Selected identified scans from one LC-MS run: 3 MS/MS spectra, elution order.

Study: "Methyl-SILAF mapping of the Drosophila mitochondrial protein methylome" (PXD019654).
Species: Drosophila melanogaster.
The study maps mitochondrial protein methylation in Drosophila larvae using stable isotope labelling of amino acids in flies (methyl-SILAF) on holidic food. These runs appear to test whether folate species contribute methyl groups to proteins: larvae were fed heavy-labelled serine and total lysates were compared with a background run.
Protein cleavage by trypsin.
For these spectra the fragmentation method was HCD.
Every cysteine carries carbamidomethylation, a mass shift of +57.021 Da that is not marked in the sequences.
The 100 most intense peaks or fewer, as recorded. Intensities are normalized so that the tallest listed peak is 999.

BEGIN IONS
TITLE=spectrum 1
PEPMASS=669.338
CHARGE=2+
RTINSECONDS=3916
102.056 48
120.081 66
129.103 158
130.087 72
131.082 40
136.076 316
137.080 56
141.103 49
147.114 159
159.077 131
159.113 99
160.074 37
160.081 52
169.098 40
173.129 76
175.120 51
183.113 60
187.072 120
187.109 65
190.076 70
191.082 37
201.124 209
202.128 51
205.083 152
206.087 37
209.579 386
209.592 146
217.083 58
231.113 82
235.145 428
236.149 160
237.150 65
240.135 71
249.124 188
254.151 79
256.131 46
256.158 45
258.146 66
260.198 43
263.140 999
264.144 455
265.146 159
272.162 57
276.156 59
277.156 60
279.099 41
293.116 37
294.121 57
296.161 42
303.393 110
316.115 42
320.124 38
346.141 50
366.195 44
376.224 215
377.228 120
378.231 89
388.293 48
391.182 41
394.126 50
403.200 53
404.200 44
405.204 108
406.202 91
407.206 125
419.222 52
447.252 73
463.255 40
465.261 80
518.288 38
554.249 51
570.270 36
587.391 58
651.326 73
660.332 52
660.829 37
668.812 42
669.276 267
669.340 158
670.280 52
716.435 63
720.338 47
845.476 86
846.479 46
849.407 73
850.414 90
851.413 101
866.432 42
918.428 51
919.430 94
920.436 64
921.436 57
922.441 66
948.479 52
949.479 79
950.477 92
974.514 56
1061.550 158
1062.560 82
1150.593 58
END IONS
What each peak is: y1 +K (147.114); y2 +L (260.198); y3 +K (388.293); y5 +AQ (587.391); y6 +E (716.435); y7 +E (845.476); y8 +E (974.514); y9 +S (1061.550); y1-H2O (129.103); y1-NH3 (130.087); b3-H2O (346.141); a1 (102.056); a2 (249.124); precursor-H2O++ (660.332); imm F (120.081); precursor-H2O++ 13C (660.829); y7 13C (846.479); y9 13C (1062.560)
Best match: EFSEEEAQKLK
Confidence: probable, 90%
Competing matches: n/a
Modified residues: none; From protein: Probable methylcrotonoyl-CoA carboxylase beta chain, mitochondrial (Mccc2, Q9V9A7); Protein positions: 511-521; Residues whose order the peaks leave open: E1-F2, A7-Q8

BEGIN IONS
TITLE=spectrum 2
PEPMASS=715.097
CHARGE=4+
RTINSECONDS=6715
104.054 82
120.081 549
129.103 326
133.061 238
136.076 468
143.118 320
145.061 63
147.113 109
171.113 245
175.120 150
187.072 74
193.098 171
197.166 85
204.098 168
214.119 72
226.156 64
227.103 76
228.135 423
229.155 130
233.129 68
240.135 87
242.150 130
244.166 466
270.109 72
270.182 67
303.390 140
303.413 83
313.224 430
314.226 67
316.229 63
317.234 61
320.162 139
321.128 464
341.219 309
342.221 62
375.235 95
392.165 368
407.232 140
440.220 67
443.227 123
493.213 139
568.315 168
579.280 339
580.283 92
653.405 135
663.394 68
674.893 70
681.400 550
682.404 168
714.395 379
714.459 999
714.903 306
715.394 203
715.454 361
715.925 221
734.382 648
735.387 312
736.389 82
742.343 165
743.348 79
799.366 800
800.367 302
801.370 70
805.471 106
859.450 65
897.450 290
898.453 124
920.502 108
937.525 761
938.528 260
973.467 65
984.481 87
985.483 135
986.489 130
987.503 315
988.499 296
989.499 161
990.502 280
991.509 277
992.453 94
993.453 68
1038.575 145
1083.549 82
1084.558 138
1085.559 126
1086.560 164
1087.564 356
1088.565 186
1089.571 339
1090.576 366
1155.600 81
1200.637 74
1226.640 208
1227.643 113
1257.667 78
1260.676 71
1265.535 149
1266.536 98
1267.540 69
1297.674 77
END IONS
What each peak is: y1 +K (147.113); y2 +P (244.166); y3 +Y (407.232); y5 +GD (579.280); y6 +Y (742.343); y7 +G (799.366); b4 (568.315); b5 +L (681.400); b16++ (973.467); y1-H2O (129.103); y2-H2O (226.156); b5-H2O (663.394); a5 (653.405); int GLG (228.135); int YYL (440.220); imm Y (136.076); y5 13C (580.283); b5 13C (682.404); y6 13C (743.348); y7 13C (800.367); y7 13C2 (801.370)
Best match: KYYLLPEEYKPYADDGLGYGDYPK
Confidence: confident, 99%
Competing matches: n/a
Modified residues: none; Residues whose order the peaks leave open: K1-L4, P6-G16, G20-D21

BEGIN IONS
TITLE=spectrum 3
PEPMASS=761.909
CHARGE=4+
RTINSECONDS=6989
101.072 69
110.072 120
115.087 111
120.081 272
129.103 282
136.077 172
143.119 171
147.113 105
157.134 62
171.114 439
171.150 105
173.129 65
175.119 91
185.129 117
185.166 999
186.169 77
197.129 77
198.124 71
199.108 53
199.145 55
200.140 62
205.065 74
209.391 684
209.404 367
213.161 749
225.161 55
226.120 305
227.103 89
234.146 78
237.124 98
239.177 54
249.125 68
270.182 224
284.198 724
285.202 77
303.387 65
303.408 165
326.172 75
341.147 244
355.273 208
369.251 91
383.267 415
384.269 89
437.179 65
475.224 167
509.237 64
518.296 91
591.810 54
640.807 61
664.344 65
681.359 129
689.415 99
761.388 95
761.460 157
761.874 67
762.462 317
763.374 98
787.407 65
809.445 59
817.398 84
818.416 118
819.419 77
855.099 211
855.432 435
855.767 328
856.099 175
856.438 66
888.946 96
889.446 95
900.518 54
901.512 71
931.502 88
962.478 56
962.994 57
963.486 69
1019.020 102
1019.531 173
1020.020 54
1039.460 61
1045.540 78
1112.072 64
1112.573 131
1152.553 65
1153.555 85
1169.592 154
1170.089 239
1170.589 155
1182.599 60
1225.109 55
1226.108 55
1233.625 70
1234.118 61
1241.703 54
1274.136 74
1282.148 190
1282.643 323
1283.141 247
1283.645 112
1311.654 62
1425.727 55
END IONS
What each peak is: y1 +K (147.113); y2 +S (234.146); y5 +GNL (518.296); y6 +Y (681.359); y7 +H (818.416); y8 +I (931.502); y9 +N (1045.540); y10 +H (1182.599); y10++ (591.810); y11 +E (1311.654); y15++ (888.946); y16++ +F (962.478); y17++ +L (1019.020); y19++ +SV (1112.072); y20++ +D (1169.592); y21++ +Q (1233.625); y22++ +P (1282.148); y22+++ (855.099); b2 +VI (213.161); b3 +A (284.198); b4 +V (383.267); y1-H2O (129.103); y21-NH3++ (1225.109); a2 (185.166); a4 (355.273); int AV-CO (143.119); int IA-CO (157.134); int AV (171.114); int VV-CO (171.150); int IA (185.129); int VP (197.129); int PQ-CO (198.124); int VV (199.145); int PQ (226.120); int AVV (270.182); int PQD (341.147); imm Q (101.072); imm H (110.072); imm F (120.081); imm Y (136.077); a2 13C (186.169); b3 13C (285.202); b4 13C (384.269); y7 13C (819.419); y22+++ 13C (855.432); y22+++ 13C2 (855.767); y22+++ 13C3 (856.099); y15++ 13C (889.446); y17++ 13C (1019.531); y19++ 13C (1112.573); y20++ 13C (1170.089); y20++ 13C2 (1170.589); y21++ 13C (1234.118); y22++ 13C (1282.643); y22++ 13C2 (1283.141); y22++ 13C3 (1283.645)
Best match: VIAVVPQDSVLFHNTIEHNIHYGNLSK
Confidence: confident, 99%
Competing matches: n/a
Modified residues: none; Residues whose order the peaks leave open: V1-I2, S9-V10, H13-I16, G23-L25